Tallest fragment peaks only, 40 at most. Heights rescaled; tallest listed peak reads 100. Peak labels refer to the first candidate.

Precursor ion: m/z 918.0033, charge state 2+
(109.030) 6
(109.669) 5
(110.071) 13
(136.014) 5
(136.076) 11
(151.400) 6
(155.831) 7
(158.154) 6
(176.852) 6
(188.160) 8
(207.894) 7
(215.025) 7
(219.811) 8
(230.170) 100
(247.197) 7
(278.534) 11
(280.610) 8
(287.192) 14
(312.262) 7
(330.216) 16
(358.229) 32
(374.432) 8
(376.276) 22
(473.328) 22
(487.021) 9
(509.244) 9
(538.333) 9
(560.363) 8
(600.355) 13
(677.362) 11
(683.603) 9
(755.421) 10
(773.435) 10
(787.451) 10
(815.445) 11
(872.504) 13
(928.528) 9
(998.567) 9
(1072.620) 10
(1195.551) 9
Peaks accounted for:
y1	376.276
y2	473.328
y3	560.363
b1	358.229
b3	600.355
b5	815.445
b6	928.528
a5	787.451
cleaved tag	230.170
Peptide call: (tmt)-QLENTISEMSPK(tmt)
P(correct): 0.99
Modifications: a TMT 6/10/11-plex tag on the N-terminus and a TMT 6/10/11-plex tag on K12
Formula: C73[13C]8H137N17[15N]2O26S
Calculated monoisotopic mass: 1833.9912 Da
Mass error: +0.5 ppm
Share of listed intensity explained: 45%
Bond coverage: 7 of 11
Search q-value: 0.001
From protein: Sickle tail protein homolog (KIAA1217, Q5T5P2)
Position in protein: 1675-1686
Neutral mass: 1833.992 Da
Order not shown by the fragments: L2-E3, N4-T5, S7-M9

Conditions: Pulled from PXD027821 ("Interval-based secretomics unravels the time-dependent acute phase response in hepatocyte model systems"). Taxonomy: Homo sapiens. Recorded for this sample: material: secretome (cell culture supernatant). The digesting enzyme was trypsin. Measurements were performed with Q Exactive as the instrument.